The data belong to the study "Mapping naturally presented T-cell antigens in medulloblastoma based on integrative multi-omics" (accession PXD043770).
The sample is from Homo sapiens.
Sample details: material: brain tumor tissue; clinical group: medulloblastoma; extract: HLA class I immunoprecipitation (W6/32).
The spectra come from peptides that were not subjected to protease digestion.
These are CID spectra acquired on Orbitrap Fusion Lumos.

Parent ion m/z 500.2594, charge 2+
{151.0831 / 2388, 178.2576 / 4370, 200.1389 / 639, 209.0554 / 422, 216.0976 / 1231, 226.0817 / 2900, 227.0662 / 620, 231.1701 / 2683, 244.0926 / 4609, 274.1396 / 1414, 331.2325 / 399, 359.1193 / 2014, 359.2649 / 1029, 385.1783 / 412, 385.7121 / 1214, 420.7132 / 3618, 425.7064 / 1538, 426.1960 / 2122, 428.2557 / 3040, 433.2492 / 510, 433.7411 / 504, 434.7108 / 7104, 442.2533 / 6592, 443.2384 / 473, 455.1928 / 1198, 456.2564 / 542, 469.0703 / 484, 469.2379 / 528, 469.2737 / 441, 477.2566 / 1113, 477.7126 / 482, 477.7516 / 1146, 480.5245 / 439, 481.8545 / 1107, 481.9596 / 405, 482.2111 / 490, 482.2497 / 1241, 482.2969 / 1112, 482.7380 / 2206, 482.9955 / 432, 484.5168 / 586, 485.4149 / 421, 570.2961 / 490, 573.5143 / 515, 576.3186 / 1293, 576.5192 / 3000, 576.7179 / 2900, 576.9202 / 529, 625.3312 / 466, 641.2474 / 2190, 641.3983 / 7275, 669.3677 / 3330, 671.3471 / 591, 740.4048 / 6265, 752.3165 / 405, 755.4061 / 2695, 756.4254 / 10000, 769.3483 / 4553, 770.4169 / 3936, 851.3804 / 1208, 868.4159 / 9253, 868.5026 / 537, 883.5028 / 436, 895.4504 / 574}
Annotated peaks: y2 231.17 | y3 359.26 | y6 641.40 | y7 756.43 | y8^2 443.24 | b2 244.09 | b3 359.12 | b6 641.25 | b7 769.35 | b7^2 385.18 | b8 868.42 | b8^2 434.71 | b2-18 226.08 | b2-17 227.07 | b7-17 752.32 | b8-18^2 425.71 | b8-17^2 426.20 | a2 216.10 | AK internal 200.14
Putative peptide: NEDPNAKVI
How sure: very high
Could also be: none
Mods: none; Monoisotopic mass: 998.5033 Da; Mass error: +1.0 ppm; Bonds covered: 6 of 8; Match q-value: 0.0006; Protein's organism: Homo sapiens; Measured neutral mass: 998.504 Da; Residues whose order the peaks leave open: P4-A6
Another precursor seems to contribute: RENVAVAKL/2 at m/z 500.30, with y3 331.23 | b5 570.30 | b6 669.37 | b7 740.40 | b8 868.50